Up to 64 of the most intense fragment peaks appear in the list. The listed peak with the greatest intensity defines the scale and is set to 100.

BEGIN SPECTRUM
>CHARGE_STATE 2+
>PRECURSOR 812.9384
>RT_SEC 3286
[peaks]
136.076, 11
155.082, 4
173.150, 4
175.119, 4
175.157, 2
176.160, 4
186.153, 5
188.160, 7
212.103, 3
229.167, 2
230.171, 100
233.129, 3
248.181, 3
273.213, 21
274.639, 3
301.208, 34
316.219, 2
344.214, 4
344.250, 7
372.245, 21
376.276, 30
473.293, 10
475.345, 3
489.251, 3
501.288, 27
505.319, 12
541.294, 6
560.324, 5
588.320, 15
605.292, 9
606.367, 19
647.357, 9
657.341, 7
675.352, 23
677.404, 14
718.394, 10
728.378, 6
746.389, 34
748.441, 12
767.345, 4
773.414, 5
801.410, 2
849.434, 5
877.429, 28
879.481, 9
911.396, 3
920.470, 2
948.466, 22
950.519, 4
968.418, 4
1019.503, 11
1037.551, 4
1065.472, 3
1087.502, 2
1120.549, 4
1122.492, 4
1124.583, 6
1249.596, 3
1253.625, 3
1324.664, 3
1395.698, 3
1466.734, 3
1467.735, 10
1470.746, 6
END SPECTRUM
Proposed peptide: [TMT6plex]-AAESSAMAATEK[TMT6plex]
ID confidence: high, 99%
Molecular formula: C62[13C]8H119N15[15N]2O24S; Monoisotopic mass: 1623.8544 Da; Precursor mass error: +4.8 ppm; Intensity explained: 80%; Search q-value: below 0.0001; From protein: NADH dehydrogenase [ubiquinone] 1 alpha subcomplex subunit 7 (Ndufa7, Q9Z1P6); Order taken from the database: none
Peak annotations: 230.171 [tag ion], 301.208 [b(1)], 746.389 [b(6)], 376.276 [y(1)], 877.429 [b(7)], 501.288 [b(3)], 675.352 [b(5)], 948.466 [b(8)], 372.245 [b(2)], 273.213 [a(1)], 606.367 [y(3)], 588.320 [b(4)], 677.404 [y(4)], 748.441 [y(5)], 505.319 [y(2)], 1019.503 [b(9)], 473.293 [a(3)], 718.394 [a(6)], 647.357 [a(5)], 879.481 [y(6)], 344.250 [a(2)], 657.341 [b(5)-H2O], 728.378 [b(6)-H2O], 1124.583 [y(9)], 849.434 [a(7)], 560.324 [a(4)], 950.519 [y(7)], 1120.549 [b(10)], 1037.551 [y(8)], 1324.664 [y(11)], 1253.625 [y(10)], 1249.596 [b(11)], 920.470 [a(8)]

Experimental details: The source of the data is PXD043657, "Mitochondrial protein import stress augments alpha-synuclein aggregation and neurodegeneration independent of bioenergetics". The origin of the sample is Mus musculus. Recorded for this sample: material: spinal cord, Triton X-100 insoluble fraction; extract: 0.5% Triton X-100 insoluble fraction. The proteins had been digested by trypsin. Instrument: Orbitrap Fusion Lumos.